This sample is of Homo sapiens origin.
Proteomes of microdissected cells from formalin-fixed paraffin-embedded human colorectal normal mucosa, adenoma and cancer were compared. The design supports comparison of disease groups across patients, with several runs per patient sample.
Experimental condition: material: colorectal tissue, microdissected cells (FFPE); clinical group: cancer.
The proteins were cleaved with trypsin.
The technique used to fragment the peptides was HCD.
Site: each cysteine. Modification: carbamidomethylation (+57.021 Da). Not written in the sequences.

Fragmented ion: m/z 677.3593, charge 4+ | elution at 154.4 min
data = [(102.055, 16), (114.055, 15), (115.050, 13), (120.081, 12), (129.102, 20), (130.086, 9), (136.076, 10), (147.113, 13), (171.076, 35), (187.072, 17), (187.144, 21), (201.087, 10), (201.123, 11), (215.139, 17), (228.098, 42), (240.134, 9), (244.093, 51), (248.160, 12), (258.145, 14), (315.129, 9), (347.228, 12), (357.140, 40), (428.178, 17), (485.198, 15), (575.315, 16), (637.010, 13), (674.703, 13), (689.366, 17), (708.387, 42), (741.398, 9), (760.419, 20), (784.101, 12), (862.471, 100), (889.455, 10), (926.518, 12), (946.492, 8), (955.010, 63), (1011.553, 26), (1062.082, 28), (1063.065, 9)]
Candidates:
#1 [Acetyl]-AGGEAGVTLGQPHLSRQDLTTLDVTK: 99%
Formula: C115H192N34O41 | Precursor mass error: +3.6 ppm | Intensity explained: 91% | Backbone bonds with an ion: 13 of 25 | Measured neutral mass: 2705.408 Da
Assigned peaks:
mz,ion
102.055,immonium E
114.055,b1
115.050,int. GG
129.102,y1-H2O
130.086,y1-NH3
147.113,y1
171.076,b2
187.072,int. GE
187.144,int. TL-CO
201.087,int. EA
201.123,int. VT
215.139,int. TL
228.098,b3
240.134,int. GVT-H2O
244.093,int. QD
248.160,y2
258.145,int. GVT
315.129,int. GGEA
347.228,y3
357.140,b4
428.178,b5
485.198,b6
575.315,y15^3
637.010,y17^3
674.703,y18^3
708.387,y19^3
760.419,y21^3
784.101,y22^3
862.471,y15^2
946.492,y17-NH3^2
955.010,y17^2
1011.553,y18^2
1062.082,y19^2